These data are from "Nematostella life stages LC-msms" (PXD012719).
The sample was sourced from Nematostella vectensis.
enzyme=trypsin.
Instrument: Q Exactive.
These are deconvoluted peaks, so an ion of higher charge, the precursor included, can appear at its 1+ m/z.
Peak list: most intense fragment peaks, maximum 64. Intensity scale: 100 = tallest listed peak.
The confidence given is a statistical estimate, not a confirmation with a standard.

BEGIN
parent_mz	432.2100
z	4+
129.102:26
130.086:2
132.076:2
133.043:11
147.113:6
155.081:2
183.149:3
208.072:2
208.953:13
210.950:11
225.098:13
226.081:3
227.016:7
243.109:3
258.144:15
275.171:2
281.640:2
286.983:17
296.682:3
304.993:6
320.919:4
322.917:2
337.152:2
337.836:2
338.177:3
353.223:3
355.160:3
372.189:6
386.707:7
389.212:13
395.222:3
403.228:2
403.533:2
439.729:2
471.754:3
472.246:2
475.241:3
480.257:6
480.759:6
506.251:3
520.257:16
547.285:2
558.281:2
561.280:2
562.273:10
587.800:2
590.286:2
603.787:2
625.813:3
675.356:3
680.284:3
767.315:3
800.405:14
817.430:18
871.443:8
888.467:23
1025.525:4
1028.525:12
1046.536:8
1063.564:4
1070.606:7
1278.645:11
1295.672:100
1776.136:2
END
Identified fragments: y1-H2O 129.102 | y1-NH3 130.086 | C(cam) immonium 133.043 | y1 147.113 | y2-NH3 258.144 | y2 275.171 | y3-NH3 372.189 | y3 389.212 | THVH internal 475.241 | b9²⁺ 480.257 | b9²⁺ M+1 480.759 | y4 520.257 | b11²⁺ 603.787 | y5 680.284 | y6 767.315 | b7-NH3 800.405 | b7 817.430 | b8-NH3 871.443 | b8 888.467 | b10-H2O 1028.525 | b10 1046.536
Call: KVDTHVHAASC(+57.02)MNQK - 99%
Formula: C70H116N24O23S2; Mass error: +1.3 ppm; Cleavages seen: 8 of 14; Organism: Nematostella vectensis; Residues whose order the peaks leave open: K1-H7